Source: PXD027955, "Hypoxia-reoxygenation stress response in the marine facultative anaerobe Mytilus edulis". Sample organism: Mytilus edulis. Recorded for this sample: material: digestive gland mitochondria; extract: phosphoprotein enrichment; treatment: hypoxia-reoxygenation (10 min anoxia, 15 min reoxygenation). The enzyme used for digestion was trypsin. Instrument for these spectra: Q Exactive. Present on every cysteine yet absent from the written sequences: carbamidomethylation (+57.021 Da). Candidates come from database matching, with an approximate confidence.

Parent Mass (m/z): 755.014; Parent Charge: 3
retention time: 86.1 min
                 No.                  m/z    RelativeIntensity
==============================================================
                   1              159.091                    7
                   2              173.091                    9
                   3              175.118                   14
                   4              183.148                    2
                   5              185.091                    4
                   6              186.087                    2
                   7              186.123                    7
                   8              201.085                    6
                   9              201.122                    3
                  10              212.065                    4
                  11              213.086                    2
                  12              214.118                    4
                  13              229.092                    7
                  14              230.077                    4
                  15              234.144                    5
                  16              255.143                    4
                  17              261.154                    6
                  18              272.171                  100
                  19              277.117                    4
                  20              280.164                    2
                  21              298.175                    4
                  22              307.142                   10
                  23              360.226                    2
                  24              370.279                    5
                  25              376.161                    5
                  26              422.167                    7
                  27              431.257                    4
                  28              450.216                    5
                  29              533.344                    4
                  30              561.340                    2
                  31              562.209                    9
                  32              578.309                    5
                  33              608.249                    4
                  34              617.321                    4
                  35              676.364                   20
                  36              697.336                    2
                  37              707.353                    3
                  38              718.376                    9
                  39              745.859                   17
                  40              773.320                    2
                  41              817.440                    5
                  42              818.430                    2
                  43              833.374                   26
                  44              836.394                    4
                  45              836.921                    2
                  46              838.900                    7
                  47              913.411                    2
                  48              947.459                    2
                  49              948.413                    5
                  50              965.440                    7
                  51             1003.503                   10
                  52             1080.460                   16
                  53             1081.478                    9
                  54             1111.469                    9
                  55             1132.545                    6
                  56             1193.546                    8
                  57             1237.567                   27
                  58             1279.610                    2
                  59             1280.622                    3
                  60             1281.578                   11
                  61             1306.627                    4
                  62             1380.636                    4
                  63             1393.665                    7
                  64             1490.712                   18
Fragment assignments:
234.144	y2+
450.216	y4+
578.309	y5+
707.353	y6+
836.394	y7+
965.440	y8+
1080.460	y9+
1193.546	y10+
1306.627	y11+
1393.665	y12+
697.336	y12++
1490.712	y13+
745.859	y13++
838.900	y14++
201.085	b2+
773.320	b7+
948.413	y8-NH3+
1281.578	b12-NH3+
173.091	a2+
280.164	internal-PSL-H2O
298.175	internal-PSL
159.091	Imm-W
ID: AEGQSNWPSLIDEEEKSESK
Match probability: 0.99
Backbone bonds with an ion: 13 of 19; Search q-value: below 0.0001; Protein: Transmembrane protein 115 (MEDL_11349, A0A8S3QI62); Location: 306-325; Neutral mass: 2262.020 Da; Order not shown by the fragments: A1-E2, G3-N6, S17-E18, S19-K20
Probably mixed in: KVGIYDPFSDDPR, 2+, precursor 754.87. Ions: y1+ 175.118, y2+ 272.171, b6+ 676.364, y7+ 833.374, y9+ 1111.469, b11+ 1237.567, y12+ 1380.636